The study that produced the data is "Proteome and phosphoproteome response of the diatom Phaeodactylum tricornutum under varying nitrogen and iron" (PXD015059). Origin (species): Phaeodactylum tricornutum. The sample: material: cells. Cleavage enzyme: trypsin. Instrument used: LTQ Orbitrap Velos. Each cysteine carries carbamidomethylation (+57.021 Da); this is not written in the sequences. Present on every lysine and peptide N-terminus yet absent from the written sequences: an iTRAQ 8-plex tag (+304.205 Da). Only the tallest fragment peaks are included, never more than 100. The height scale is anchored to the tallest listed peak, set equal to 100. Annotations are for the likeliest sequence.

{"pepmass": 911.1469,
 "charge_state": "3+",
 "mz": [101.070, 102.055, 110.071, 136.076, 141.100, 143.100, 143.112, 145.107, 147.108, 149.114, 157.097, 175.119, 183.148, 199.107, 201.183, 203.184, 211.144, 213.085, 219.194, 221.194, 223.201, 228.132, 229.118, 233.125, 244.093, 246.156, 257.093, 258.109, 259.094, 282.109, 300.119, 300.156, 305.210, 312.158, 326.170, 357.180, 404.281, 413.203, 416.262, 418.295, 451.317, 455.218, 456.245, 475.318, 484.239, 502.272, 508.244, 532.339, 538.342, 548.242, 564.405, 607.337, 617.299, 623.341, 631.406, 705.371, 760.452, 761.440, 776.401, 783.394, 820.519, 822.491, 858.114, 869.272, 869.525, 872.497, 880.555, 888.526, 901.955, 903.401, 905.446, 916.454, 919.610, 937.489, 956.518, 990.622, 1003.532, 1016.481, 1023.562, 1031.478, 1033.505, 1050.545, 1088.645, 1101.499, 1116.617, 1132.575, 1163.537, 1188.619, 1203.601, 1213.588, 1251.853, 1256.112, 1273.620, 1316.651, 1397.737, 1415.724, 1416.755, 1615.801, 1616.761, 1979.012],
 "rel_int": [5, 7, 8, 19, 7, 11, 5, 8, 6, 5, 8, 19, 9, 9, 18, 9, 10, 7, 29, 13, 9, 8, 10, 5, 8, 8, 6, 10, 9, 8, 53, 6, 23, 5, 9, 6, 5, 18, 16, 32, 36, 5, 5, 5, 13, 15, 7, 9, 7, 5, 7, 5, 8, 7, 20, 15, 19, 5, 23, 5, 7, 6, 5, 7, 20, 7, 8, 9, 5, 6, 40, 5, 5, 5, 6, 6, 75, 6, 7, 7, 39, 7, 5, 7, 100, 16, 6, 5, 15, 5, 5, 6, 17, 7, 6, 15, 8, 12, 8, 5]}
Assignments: Q immonium (101.07), E immonium (102.06), y1 (175.12), LP-28 internal (183.15), LP internal (211.14), VQ internal (228.13), VE internal (229.12), QD internal (244.09), y2 (246.16), EQ internal (258.11), PSD-18 internal (282.11), PSD internal (300.12), DLA internal (300.16), tag ion (305.21), DLP internal (326.17), DLPS internal (413.20), y4 (416.26), b1 (418.30), PSDLA internal (484.24), y9-18^2 (508.24), b2 (532.34), y5-17 (617.30), b3 (631.41), y6 (705.37), b4 (760.45), y7 (776.40), y8 (905.45), b6 (1003.53), y9-17 (1016.48), y9 (1033.51), b7 (1116.62), y10 (1132.58), y11 (1203.60), b10-18 (1397.74), b10 (1415.72), y15 (1615.80)
Leading candidate: INVEQDLPSDLAVQEAAW(+31.99)GLAR
Probability: 0.90
Mods: dioxidation on W18 | Chemical formula: C112[13C]7H191N32[15N]O40 | Error: +2.1 ppm | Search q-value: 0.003 | Species: Phaeodactylum tricornutum | Measured neutral mass: 2730.419 Da | Order taken from the database: Q5-D6, P8-D10, A17-W18, G19-L20